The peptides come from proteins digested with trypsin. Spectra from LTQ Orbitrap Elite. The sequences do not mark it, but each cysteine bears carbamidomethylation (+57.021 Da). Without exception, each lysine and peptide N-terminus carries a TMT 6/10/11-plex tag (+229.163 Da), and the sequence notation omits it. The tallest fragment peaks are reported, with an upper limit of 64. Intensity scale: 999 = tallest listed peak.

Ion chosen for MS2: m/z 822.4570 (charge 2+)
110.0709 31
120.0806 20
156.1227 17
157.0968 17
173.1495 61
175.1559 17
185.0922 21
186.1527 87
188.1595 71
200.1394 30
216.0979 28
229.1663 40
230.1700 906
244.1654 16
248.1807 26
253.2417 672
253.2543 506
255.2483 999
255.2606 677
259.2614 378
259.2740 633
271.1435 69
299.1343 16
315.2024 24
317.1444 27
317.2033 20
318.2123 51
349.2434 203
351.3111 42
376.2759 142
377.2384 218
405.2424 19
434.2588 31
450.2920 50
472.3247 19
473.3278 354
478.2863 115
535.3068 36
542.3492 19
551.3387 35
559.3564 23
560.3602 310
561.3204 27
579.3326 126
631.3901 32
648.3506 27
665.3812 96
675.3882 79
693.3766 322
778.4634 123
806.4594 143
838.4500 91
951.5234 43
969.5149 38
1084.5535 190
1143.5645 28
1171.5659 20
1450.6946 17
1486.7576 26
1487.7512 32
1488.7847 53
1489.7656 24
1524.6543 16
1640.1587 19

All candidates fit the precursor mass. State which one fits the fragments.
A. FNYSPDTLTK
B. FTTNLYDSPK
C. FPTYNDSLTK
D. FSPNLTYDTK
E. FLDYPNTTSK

The peptide is FTTNLYDSPK (B).

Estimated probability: 0.99
Marked peaks: y1 = 376.2759 | y2 = 473.3278 | y3 = 560.3602 | y4 = 675.3882 | y5 = 838.4500 | b1 = 377.2384 | b2 = 478.2863 | b3 = 579.3326 | b4 = 693.3766 | b5 = 806.4594 | b6 = 969.5149 | b7 = 1084.5535 | y3-H2O = 542.3492 | b3-H2O = 561.3204 | a1 = 349.2434 | a2 = 450.2920 | a3 = 551.3387 | a4 = 665.3812 | a5 = 778.4634 | int. TTN-H2O = 299.1343 | int. TTN = 317.1444 | imm. F = 120.0806 | cleaved tag = 230.1700